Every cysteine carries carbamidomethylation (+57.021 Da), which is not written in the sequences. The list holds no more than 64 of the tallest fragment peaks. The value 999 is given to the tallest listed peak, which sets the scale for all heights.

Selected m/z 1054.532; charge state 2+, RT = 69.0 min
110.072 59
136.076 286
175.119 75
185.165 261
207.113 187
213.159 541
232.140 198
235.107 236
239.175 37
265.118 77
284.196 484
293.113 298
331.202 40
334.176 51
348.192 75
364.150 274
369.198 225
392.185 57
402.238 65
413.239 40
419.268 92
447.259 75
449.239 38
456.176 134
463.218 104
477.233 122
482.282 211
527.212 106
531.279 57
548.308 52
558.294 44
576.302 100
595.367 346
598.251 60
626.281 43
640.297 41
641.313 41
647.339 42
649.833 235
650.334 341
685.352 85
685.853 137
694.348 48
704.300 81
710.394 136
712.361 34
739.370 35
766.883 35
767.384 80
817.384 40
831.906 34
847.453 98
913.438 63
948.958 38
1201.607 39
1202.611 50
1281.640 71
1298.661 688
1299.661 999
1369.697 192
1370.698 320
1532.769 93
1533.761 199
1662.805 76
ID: VLAYEYAPN[Ammonia-loss]GSLHDILHGR [70%]; something else [30%]
Ion assignments:
110.072 59 imm H
136.076 286 imm Y
175.119 75 y1
185.165 261 a2
207.113 187 internal AY-CO
213.159 541 b2
232.140 198 y2
235.107 236 internal AY
239.175 37 ?
265.118 77 internal YE-CO
284.196 484 b3
293.113 298 internal YE
331.202 40 ?
334.176 51 ?
348.192 75 internal LAY
364.150 274 internal AYE
369.198 225 y3
392.185 57 ?
402.238 65 ?
413.239 40 ?
419.268 92 a4
447.259 75 b4
449.239 38 ?
456.176 134 internal YEY
463.218 104 ?
477.233 122 internal LAYE
482.282 211 y4
527.212 106 internal AYEY
531.279 57 ?
548.308 52 a5
558.294 44 b5-H2O
576.302 100 b5
595.367 346 y5
598.251 60 ?
626.281 43 ?
640.297 41 ?
641.313 41 ?
647.339 42 ?
649.833 235 y12(2+)
650.334 341 y12(2+) iso1
685.352 85 y13(2+)
685.853 137 y13(2+) iso1
694.348 48 ?
704.300 81 ?
710.394 136 y6
712.361 34 ?
739.370 35 b6
766.883 35 y14(2+)
767.384 80 ?
817.384 40 ?
831.906 34 ?
847.453 98 y7
913.438 63 ?
948.958 38 ?
1201.607 39 y11
1202.611 50 y11 iso1
1281.640 71 y12-NH3
1298.661 688 y12
1299.661 999 y12 iso1
1369.697 192 y13
1370.698 320 y13 iso1
1532.769 93 y14
1533.761 199 ?
1662.805 76 ?

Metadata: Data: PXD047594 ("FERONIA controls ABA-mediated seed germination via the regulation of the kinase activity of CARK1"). In terms of species, the sample is from Arabidopsis thaliana. The sample: material: immunoprecipitated protein; extract: immunoprecipitation, tryptic digest. Proteins were subjected to digestion with trypsin. Which instrument and fragmentation? Q Exactive HF and HCD.